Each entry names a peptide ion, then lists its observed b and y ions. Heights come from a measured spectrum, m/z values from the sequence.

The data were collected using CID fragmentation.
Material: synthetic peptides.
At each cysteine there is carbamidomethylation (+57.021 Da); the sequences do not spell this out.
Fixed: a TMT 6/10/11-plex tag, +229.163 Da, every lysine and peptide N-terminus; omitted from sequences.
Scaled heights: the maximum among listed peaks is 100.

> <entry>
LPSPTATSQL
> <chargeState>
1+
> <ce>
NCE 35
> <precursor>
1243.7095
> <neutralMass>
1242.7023
         m/e    INTENSITY   Annotation
======================================
    440.3070            3           b2
    519.2773            5           y5
    527.3391           17           b3
    624.3918            6           b4
    717.3777           36           y7
    725.4395           16           b5
    796.4766           24           b6
    804.4098            2           y8
    897.5243           26           b7
    901.4625          100           y9
    984.5563           19           b8
   1112.6149           46           b9

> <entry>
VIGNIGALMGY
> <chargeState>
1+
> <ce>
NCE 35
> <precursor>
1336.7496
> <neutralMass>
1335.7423
         m/e    INTENSITY   Annotation
======================================
    442.3227            8           b2
    499.3441            6           b3
    613.3871           32           b4
    726.4711           37           b5
    783.4926           30           b6
    854.5297           64           b7
    895.4342            1           y9
    967.6138          100           b8
   1008.5182            4          y10
   1098.6543           88           b9
   1155.6758           40          b10

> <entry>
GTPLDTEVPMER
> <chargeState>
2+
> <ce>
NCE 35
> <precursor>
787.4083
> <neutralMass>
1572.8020
         m/e    INTENSITY   Annotation
======================================
    287.1917            6           b1
    388.2393           21           b2
    532.2548           22           y4
    598.3762            6           b4
    631.3232           49           y5
    713.4031          100           b5
    760.3658            3           y6
    814.4508            4           b6
    861.4135           97           y7
    943.4934           43           b7
    976.4404            6           y8
   1042.5618           33           b8
   1089.5245            2           y9
   1186.5773           31          y10
   1270.6550            2          b10
   1287.6249            3          y11
   1399.6976           10          b11

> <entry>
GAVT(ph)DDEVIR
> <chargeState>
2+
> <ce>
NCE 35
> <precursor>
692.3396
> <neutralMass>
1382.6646
         m/e    INTENSITY   Annotation
======================================
    287.1917            5           b1
    288.2030           10           y2
    316.1741            3         y5^2
    358.2288            9           b2
    387.2714           19           y3
    457.2972           16           b3
    464.1946            4         y7^2
    513.7288           10         y8^2
    516.3140           71           y4
    549.2474           13         y9^2
    631.3409          100           y5
    638.3112           32           b4
    746.3679           64           y6
    753.3381           30           b5
    868.3651           39           b6
    927.3819           10           y7
    997.4077           19           b7
   1026.4503            8           y8
   1096.4761           10           b8
   1097.4874            8           y9
   1209.5602           24           b9

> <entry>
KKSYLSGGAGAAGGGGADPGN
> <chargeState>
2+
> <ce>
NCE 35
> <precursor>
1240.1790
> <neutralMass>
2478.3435
         m/e    INTENSITY   Annotation
======================================
    819.0031            1        b10^2
    854.5217            2        b11^2
    890.0402            4        b12^2
    918.5510            2        b13^2
    946.9686            2        y20^2
    975.5724            1        b15^2
   1004.0831            2        b16^2
   1039.6017            3        b17^2
   1097.1152          100        b18^2
   1174.1523            1        b20^2
   1194.7814            1           b4
   1307.8655            2           b5
   1394.8975            1           b6
   1579.9775            1           b9